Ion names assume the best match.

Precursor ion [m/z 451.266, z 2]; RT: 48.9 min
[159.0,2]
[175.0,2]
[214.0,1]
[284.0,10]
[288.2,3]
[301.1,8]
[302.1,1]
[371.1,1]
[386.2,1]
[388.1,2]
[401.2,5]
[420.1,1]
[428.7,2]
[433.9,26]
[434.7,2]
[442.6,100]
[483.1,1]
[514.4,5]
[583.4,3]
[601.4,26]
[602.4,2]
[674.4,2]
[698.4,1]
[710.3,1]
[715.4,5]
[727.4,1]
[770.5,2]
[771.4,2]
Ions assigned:
| m/z | ion |
|---|---|
| 175.0 | y1 +R |
| 288.2 | y2 +I |
| 401.2 | y3 +L |
| 514.4 | y4 +L |
| 601.4 | y5 +S |
| 715.4 | y6 +N |
| 301.1 | b2 +WN |
| 727.4 | b6 |
| 583.4 | y5-H2O |
| 284.0 | b2-NH3 |
| 371.1 | b3-NH3 |
| 442.6 | p-H2O²⁺ |
| 602.4 | y5 M+1 |
Call: WNSLLIR (0.99)
Modifications: none | Intensity explained: 79% | Bonds covered: 6 of 6 | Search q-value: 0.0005 | Measured neutral mass: 900.517 Da | Order not fixed by the main ion series: none

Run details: Protease for the digest: trypsin. Recorded with CID fragmentation (instrument: LTQ Orbitrap Velos). The fragment scans are low resolution (about ±0.5 m/z).